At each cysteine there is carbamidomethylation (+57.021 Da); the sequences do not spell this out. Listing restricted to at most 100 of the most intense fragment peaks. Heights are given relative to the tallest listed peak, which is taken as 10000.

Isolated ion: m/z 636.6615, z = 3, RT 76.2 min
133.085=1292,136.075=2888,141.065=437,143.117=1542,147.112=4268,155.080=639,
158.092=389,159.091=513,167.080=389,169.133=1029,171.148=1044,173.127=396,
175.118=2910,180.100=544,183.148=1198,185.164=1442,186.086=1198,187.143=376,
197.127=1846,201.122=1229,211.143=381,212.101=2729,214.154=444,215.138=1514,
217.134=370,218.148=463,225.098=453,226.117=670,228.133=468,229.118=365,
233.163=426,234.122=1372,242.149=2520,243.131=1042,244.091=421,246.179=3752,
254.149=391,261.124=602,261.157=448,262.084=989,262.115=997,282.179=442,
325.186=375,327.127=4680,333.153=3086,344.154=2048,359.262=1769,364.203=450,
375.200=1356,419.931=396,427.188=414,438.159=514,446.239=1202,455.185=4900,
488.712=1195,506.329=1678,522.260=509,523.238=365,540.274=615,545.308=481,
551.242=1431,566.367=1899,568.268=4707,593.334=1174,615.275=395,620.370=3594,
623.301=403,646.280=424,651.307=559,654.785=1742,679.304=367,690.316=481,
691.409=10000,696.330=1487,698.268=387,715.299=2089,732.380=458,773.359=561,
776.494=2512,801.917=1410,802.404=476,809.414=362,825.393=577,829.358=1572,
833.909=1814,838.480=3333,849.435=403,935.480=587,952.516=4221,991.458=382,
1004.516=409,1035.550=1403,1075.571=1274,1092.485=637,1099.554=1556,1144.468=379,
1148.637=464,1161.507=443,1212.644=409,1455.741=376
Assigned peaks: 147.112 is y1 | 246.179 is y2 | 359.262 is y3 | 506.329 is y4 | 620.370 is y5 | 691.409 is y6 | 838.480 is y7 | 952.516 is y8 | 1099.554 is y9 | 1212.644 is y10 | 833.909 is y14++ | 242.149 is b3 | 568.268 is b6 | 696.330 is b7 | 809.414 is b8 | 935.480 is y8-NH3 | 1035.550 is y9-CH4SO | 1148.637 is y10-CH4SO | 801.917 is y14-CH4SO++ | 825.393 is y14-NH3++ | 551.242 is b6-NH3 | 679.304 is b7-NH3 | 214.154 is a3 | 540.274 is a6 | 325.186 is IPN internal | 327.127 is PND internal | 333.153 is NFA internal | 375.200 is NFL internal | 446.239 is ANFL internal | 455.185 is PNDQ internal | 715.299 is PNDQLM[+15.9949] internal
Leading candidate: AGIPNDQLM[+15.9949]NFANFLVK (99%)
Modifications: oxidation on M9 | Elemental formula: C86H134N22O25S | Precursor error: +0.8 ppm | Intensity explained: 54% | Precursor neutral mass: 1906.963 Da | Order not fixed by the main ion series: A1-I3, P4-D6

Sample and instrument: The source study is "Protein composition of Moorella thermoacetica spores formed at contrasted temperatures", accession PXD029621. The sample was taken from Moorella thermoacetica ATCC 39073. Conditions of this sample: strain: ATCC 39073; material: spores; treatment: sporulation at 55 °C; medium: meat liver agar; extract: total spore protein extract. The enzyme used for digestion was trypsin. The instrument in this experiment was Exactive Plus; ions were fragmented by HCD.